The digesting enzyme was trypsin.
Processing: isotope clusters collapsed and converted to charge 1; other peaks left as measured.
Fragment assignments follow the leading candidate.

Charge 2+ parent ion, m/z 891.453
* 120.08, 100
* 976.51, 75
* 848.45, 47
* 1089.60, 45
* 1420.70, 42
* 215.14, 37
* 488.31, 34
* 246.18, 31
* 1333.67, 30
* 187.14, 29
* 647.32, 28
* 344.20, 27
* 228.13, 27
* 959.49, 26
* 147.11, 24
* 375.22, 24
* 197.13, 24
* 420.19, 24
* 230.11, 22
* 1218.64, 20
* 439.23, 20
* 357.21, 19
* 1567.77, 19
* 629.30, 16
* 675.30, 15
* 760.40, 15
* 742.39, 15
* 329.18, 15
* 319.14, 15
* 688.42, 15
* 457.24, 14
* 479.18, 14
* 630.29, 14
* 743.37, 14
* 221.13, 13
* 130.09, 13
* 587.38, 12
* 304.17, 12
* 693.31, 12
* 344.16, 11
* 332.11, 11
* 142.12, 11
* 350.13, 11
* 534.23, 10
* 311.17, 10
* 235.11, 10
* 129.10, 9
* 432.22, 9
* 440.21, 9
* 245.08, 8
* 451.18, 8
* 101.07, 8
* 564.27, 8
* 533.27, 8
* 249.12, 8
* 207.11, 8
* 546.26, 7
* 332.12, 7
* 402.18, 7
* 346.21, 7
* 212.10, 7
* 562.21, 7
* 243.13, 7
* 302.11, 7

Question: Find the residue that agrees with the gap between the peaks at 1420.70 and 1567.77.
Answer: The gap is 147.07, which matches phenylalanine (F), residue mass 147.07.

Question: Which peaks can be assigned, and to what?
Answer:
147.11 y1
246.18 y2
375.22 y3
488.31 y4
587.38 y5
688.42 y6
848.45 y7
976.51 y8
1089.60 y9
1218.64 y10
1333.67 y11
1420.70 y12
1567.77 y13
215.14 b2
564.27 b5
693.31 b6
129.10 y1-18
130.09 y1-17
357.21 y3-18
959.49 y8-17
197.13 b2-18
344.20 b3-18
546.26 b5-18
675.30 b6-18
187.14 a2
207.11 int(FS-28)
221.13 int(TF-28)
235.11 int(FS)
243.13 int(EI)
245.08 int(N(deam)E)
249.12 int(TF)
332.11 int(SN(deam)E)
332.12 int(FSN(deam)-18)
350.13 int(FSN(deam))
402.18 int(IQC(cam))
451.18 int(TFSN(deam))
479.18 int(FSN(deam)E)
101.07 imm. Q
120.08 imm. F

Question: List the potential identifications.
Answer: LTFSN(deam)EIQC(cam)TVLEVK, very high

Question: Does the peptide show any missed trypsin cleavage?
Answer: None.